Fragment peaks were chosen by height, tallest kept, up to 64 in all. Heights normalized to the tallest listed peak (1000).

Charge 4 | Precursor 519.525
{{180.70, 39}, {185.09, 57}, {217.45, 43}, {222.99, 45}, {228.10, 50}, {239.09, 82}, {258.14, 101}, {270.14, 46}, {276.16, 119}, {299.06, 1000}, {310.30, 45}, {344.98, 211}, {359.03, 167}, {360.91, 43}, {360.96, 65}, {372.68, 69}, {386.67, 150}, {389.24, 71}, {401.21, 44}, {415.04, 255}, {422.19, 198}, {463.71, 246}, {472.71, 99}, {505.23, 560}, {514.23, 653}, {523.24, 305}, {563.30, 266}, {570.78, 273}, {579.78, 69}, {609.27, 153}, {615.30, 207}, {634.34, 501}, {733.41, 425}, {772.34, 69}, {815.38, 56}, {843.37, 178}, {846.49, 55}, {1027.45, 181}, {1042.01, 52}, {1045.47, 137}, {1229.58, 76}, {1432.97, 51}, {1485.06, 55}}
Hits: {"DRHAEYATTLAIVASSIEK": "99%"}
Modifications: none
Monoisotopic mass: 2074.0695 Da
Explained intensity: 61%
Backbone bonds with an ion: 12 of 18
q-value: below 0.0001
Source protein: Adenylosuccinate lyase (purB, Q8KDQ6)
Organism: Chlorobaculum tepidum
Interpreted peaks: y2-H2O 258.14, y2 276.16, b6++ 386.67, y3 389.24, b7++ 422.19, b8-H2O++ 463.71, b8++ 472.71, b9-H2O++ 514.23, b9++ 523.24, y5 563.30, b10-H2O++ 570.78, b10++ 579.78, b5 609.27, b11++ 615.30, y6 634.34, y7 733.41, b6 772.34, a7 815.38, b7 843.37, y8 846.49, b9-H2O 1027.45, b9 1045.47, b11 1229.58

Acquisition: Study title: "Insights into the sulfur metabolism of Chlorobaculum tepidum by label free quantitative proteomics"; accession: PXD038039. Sample organism: Chlorobaculum tepidum TLS. Recorded for this sample: material: whole cell lysate; time: 20 hours post incubation. The protein sample was treated with trypsin for digestion. The method of fragmentation was HCD.